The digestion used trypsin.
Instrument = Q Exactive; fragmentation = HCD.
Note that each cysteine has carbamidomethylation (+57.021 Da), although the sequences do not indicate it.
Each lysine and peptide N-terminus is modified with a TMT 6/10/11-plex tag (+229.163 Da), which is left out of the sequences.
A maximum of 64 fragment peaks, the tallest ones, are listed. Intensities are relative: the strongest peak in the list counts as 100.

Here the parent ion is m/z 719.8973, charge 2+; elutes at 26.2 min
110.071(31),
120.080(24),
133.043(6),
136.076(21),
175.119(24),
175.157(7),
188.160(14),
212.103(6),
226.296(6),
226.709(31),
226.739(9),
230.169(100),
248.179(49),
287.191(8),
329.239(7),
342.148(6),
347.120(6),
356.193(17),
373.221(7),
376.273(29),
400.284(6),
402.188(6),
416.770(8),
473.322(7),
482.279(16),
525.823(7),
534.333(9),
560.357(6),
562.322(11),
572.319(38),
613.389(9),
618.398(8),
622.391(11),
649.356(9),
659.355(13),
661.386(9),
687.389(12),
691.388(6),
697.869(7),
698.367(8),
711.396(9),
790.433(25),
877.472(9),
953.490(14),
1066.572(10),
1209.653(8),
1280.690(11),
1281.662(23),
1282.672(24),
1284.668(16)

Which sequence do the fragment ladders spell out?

For the precursor at m/z 719.8973 in charge state 2+, the neutral mass is 1437.780 Da.

y series, read from the C-terminus, beginning at water plus a proton (19.018):
y1 175.119: +156.101 = R
y3 373.221: +198.102 = a gap consistent with P + T
y5 649.356: +276.135 = a gap consistent with L/I + Y
y7 877.472: +228.116 = a gap consistent with D + L/I, or E + V
The gap from the last y ion to the whole peptide (MH+) is 561.32, which corresponds to an unread stretch

Starting from a proton (1.007), the b series reads from the N-terminus:
b1 287.191: +286.184 = G with the terminal +229.16
b3 562.322: +275.131 = a gap consistent with F + Q
b4 661.386: +99.064 = V
b5 790.433: +129.047 = E
b6 953.490: +163.057 = Y
b7 1066.572: +113.082 = L/I
Delta (MH+ - H2O - last b): 354.20 = an unread stretch

That gives G<275.131>VEYL<198.102>R; these steps do not settle the rest. Leu and Ile weigh the same, so both are written L.

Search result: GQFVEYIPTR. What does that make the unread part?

275.131: QF, 275.127 by calculation
198.102: PT, 198.100 by calculation
Calculated mass 1437.782 Da; observed 1437.780 Da.

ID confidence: very strong
Matched peaks:
- 175.119: y1
- 373.221: y3
- 649.356: y5
- 877.472: y7
- 287.191: b1
- 562.322: b3
- 661.386: b4
- 790.433: b5
- 953.490: b6
- 1066.572: b7
- 356.193: y3-NH3
- 534.333: a3
- 711.396: precursor-NH3++
- 120.080: F immonium
- 136.076: Y immonium
- 230.169: cleaved tag